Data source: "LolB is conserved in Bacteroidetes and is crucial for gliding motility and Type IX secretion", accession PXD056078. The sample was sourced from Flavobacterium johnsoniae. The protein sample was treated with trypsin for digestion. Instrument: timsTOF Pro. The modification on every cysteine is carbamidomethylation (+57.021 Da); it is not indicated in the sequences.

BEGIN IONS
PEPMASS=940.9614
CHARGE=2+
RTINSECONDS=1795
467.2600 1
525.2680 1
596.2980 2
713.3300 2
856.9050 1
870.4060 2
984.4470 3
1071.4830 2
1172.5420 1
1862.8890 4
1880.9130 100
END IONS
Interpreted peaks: [(713.33, "y6"), (984.45, "y9"), (1071.48, "y10"), (1172.54, "y11"), (856.91, "y16++"), (467.26, "b5"), (596.30, "b6"), (1880.91, "prec")]
Suggested sequence: APNLAELTSN(deam)GVHEGTNR - outside chance or APNLAELTSNGVHEGTN(deam)R - outside chance
The fragments leave the site open.
Neutral mass: 1879.908 Da